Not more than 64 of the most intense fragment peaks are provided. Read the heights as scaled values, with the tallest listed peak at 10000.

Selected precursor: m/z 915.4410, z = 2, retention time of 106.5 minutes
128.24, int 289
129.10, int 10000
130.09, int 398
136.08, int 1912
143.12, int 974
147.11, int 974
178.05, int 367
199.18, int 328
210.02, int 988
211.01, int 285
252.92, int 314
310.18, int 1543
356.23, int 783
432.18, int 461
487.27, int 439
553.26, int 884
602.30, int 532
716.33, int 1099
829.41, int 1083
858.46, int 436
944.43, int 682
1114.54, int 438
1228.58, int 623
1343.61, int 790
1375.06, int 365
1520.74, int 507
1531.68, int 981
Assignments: 147.11 (y1) | 310.18 (y2) | 553.26 (y4) | 829.41 (y6) | 944.43 (y7) | 1228.58 (y10) | 1343.61 (y11) | 1531.68 (y13) | 356.23 (b4) | 487.27 (b5) | 602.30 (b6) | 716.33 (b7) | 129.10 (y1-H2O) | 130.09 (y1-NH3) | 143.12 (a2) | 136.08 (Imm-Y)
First choice: GLKGMDNGIDLYNEYK (very high)
Modifications: none | Formula: C80H124N20O27S | Explained intensity: 83% | Cleavages seen: 10 of 15 | Source protein: Uncharacterized protein (LtaPh_3618400, A0A640KW77) | Position in protein: 79-94 | Protein's organism: Leishmania tarentolae

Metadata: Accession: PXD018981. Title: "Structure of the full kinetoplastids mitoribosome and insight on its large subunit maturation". Species in the dataset: Leishmania tarentolae and Trypanosoma cruzi cruzi. Proteolysis: trypsin. The experiment used Q Exactive as its mass spectrometer.